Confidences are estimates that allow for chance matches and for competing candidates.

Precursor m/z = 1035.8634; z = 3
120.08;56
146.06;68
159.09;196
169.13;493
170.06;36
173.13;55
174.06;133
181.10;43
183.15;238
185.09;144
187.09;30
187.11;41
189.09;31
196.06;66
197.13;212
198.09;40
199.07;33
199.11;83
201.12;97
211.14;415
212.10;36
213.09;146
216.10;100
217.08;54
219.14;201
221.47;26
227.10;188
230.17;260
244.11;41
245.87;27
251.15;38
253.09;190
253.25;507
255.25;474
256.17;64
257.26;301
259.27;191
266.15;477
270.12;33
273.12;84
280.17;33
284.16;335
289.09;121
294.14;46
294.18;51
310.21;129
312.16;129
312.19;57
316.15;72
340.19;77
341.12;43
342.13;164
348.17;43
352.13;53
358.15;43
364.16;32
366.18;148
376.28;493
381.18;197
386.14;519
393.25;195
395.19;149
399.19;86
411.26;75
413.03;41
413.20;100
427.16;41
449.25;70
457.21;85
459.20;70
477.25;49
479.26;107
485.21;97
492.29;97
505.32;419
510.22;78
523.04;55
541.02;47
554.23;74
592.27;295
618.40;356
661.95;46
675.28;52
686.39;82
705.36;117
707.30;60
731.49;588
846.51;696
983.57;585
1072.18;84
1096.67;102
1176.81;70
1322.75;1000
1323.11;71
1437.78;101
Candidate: [+42.0106]-MDPVSEWGNTPLVTVDPEIHDLIEK[+229.1629]
Est. probability: 99%
Precursor mass error: +3.4 ppm
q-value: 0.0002
Measured neutral mass: 3104.568 Da
Order taken from the database: S5-V15, P17-E18
Fragment matches:
376.28 y1
505.32 y2
618.40 y3
731.49 y4
846.51 y5
983.57 y6
492.29 y6²⁺
1096.67 y7
1322.75 y9
1437.78 y10
174.06 b1
289.09 b2
386.14 b3
485.21 b4
554.23 b5-H2O
146.06 a1
457.21 a4
266.15 int. PVS-H2O
273.12 int. GNT
284.16 int. PVS
294.18 int. TPL-H2O
310.21 int. PLV
312.16 int. DPV
312.19 int. TPL
316.15 int. VSE
340.19 int. PEI
342.13 int. DPE
366.18 int. IHD
399.19 int. DPVS
411.26 int. TPLV
413.20 int. PVSE
459.20 int. WGNT
477.25 int. PEIH
479.26 int. IHDL
592.27 int. PEIHD
705.36 int. PEIHDL
159.09 Imm-W
230.17 cleaved tag

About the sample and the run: The sample originates from Lathyrus oleraceus subsp. oleraceus. Experimental condition: material: seed protein isolate. Digestion protease: trypsin. For these measurements the instrument was Q Exactive.